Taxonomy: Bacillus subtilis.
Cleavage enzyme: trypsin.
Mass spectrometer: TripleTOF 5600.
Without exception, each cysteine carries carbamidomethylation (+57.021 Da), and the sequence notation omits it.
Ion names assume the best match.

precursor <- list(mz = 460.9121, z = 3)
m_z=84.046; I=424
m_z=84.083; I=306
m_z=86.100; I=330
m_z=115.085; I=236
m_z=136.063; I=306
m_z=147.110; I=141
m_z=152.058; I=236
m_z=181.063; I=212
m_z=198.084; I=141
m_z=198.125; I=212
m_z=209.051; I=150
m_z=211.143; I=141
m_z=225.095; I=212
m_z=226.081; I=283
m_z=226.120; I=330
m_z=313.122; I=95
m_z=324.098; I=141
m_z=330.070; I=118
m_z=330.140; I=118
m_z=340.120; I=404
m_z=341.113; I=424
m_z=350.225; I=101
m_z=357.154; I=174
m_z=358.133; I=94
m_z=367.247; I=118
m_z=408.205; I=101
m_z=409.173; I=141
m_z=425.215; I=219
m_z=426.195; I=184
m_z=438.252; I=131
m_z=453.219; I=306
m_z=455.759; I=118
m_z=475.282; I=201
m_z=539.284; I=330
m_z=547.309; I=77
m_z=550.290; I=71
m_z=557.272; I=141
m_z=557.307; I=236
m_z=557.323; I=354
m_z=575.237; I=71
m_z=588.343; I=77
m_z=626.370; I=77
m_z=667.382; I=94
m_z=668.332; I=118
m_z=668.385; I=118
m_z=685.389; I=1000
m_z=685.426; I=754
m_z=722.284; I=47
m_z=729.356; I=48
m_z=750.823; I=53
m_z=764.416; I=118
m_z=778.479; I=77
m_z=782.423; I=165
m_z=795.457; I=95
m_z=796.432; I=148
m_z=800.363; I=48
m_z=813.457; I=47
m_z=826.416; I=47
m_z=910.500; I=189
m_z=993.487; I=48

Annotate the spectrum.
{"y1": 147.110, "y5": 588.343, "y6": 685.389, "y7": 813.457, "y8": 910.500, "y8^2": 455.759, "b3": 358.133, "y6-H2O": 667.382, "y6-NH3": 668.385, "y7-H2O": 795.457, "y7-NH3": 796.432, "b2-H2O": 225.095, "b2-NH3": 226.081, "b3-H2O": 340.120, "b3-NH3": 341.113, "a3": 330.140}

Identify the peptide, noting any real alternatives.
  QNDIPQPIRGDK, firm

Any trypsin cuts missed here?
1 skipped, after R9.

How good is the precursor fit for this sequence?
Against the calculated m/z of 460.9125, the error is -0.9 ppm.

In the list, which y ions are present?
y1, y5, y6, y7 and y8.